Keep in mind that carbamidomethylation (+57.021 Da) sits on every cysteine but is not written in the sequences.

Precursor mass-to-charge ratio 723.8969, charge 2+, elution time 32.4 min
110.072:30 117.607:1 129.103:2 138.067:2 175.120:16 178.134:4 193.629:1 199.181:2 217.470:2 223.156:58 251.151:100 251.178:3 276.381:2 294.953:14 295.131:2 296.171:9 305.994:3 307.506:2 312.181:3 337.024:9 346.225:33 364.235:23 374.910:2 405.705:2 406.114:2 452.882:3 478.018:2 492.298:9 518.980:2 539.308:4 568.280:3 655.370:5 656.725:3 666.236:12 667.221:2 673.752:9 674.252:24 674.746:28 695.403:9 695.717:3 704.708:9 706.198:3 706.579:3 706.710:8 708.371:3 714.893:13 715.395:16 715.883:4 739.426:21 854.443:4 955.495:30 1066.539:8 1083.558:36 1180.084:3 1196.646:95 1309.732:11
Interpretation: HLIQTDTVNLHR
Confidence: confident, 99%
Mods: none
Monoisotopic mass: 1445.7739 Da
Explained intensity: 73%
Bond coverage: 9 of 11
Protein: Ras-related protein Rab-9A (RAB9A, P51151)
Protein positions: 181-192
Taxon: Homo sapiens
What each peak is: 110.07 (imm(H)) | 175.12 (y1) | 223.16 (a2) | 251.15 (b2) | 312.18 (y2) | 346.23 (b3-H2O) | 364.24 (b3) | 492.30 (b4) | 539.31 (y4) | 655.37 (y11++) | 708.37 (b6) | 714.89 (parent-H2O++) | 715.40 (parent-H2O++ isotope) | 739.43 (y6) | 854.44 (y7) | 955.50 (y8) | 1066.54 (y9-NH3) | 1083.56 (y9) | 1196.65 (y10) | 1309.73 (y11)

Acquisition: Sample species: Homo sapiens. Acquired with HCD fragmentation.